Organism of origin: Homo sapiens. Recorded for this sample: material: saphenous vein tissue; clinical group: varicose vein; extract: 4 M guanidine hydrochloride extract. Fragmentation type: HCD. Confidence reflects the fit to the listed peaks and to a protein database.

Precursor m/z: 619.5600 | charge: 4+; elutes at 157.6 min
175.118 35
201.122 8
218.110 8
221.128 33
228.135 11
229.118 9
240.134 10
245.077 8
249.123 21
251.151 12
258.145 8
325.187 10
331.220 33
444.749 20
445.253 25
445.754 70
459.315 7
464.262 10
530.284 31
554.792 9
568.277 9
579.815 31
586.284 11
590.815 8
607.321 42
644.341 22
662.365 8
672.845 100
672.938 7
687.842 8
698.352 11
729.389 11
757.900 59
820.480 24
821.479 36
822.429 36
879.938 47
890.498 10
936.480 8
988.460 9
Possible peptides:
  SGTASSIIDEGLGEVGTVNEIDRR (highly likely, 90%)
Elemental formula: C101H171N31O41
Error: -5.6 ppm
Matched intensity: 56%
Bond coverage: 11 of 23
Residues whose order the peaks leave open: S1-I7, G16-D22
Peak labels:
175.12 y1
331.22 y2
530.28 y9 2+
579.82 y10 2+
644.34 y11 2+
672.85 y12 2+
729.39 y13 2+
757.90 y14 2+
822.43 y15 2+
879.94 y16 2+
936.48 y17 2+
586.28 b7-H2O
218.11 a3
201.12 internal SI
228.14 internal GLG
229.12 internal ID
240.13 internal VGT-H2O
245.08 internal DE
258.15 internal VGT